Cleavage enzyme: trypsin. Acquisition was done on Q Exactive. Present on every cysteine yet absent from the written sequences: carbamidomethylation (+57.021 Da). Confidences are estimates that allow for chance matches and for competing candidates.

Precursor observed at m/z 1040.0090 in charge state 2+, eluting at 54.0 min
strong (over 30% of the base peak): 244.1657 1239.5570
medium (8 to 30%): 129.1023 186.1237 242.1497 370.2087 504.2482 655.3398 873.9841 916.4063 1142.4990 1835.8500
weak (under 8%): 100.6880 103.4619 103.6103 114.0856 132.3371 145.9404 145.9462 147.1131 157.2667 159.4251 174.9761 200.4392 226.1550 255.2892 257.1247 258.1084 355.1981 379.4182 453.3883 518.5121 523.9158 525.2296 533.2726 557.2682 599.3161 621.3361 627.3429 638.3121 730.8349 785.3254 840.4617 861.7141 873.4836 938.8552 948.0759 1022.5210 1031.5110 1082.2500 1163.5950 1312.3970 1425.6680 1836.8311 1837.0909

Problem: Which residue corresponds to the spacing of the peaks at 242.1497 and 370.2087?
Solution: gap=128.0590; residue=glutamine (Q); residue mass=128.0586

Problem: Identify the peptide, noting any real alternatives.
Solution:
1) LQQEGVGKPPEPAEDMEPK | 0.99

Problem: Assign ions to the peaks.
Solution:
* 147.11 = y1
* 244.17 = y2
* 504.25 = y4
* 916.41 = y8
* 1142.50 = y10
* 1239.56 = y11
* 242.15 = b2
* 370.21 = b3
* 655.34 = b6
* 840.46 = b8
* 1163.60 = b11
* 1835.85 = b17
* 129.10 = y1-H2O
* 226.16 = y2-H2O
* 355.20 = y3-H2O
* 638.31 = b6-NH3
* 627.34 = a6
* 186.12 = internal-GK
* 257.12 = internal-QQ
* 258.11 = internal-QE

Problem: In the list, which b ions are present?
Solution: b2, b3, b6, b8, b11 and b17.